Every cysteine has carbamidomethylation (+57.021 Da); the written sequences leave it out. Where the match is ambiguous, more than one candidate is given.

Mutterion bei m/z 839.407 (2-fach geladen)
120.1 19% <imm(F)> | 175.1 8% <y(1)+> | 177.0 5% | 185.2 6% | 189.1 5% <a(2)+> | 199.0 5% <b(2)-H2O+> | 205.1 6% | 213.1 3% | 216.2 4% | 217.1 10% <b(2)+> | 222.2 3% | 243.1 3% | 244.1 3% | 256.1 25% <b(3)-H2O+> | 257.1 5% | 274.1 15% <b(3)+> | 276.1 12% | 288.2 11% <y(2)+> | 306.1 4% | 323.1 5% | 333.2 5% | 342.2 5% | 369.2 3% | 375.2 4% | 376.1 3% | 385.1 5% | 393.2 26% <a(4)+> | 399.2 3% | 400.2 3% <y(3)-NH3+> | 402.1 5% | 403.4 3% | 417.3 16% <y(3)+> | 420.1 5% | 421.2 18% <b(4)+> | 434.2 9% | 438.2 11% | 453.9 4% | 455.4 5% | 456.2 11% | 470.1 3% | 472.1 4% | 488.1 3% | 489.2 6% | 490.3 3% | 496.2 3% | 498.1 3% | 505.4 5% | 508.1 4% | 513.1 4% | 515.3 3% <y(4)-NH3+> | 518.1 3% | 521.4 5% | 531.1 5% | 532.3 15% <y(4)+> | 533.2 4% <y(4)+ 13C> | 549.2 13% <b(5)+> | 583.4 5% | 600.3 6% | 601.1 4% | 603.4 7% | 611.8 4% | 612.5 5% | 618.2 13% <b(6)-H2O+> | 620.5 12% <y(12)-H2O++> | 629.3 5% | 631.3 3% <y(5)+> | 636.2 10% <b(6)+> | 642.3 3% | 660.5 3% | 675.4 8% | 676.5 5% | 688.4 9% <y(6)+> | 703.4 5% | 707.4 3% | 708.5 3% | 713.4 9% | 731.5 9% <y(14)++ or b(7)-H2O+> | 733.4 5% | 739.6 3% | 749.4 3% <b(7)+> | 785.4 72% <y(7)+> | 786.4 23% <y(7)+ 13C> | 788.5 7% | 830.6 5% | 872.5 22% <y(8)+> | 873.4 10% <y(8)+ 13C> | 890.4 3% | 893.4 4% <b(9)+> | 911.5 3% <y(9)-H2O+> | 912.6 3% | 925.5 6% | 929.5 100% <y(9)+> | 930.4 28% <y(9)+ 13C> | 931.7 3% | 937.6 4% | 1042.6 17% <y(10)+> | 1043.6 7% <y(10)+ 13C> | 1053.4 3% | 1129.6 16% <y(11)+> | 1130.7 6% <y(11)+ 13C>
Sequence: DTGFQSIGSPGVDELR
ID confidence: 99%
Elemental formula: C71H112N20O27
Matched intensity: 65%

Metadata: The study covers Rhizobium sp. Leaf68 and Sphingomonas sp. Leaf257. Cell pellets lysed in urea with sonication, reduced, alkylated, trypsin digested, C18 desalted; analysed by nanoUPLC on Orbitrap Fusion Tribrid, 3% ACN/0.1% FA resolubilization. Digestion enzyme: trypsin. Acquisition: HCD on Orbitrap Fusion. The fragment scans are low resolution (about ±0.5 m/z).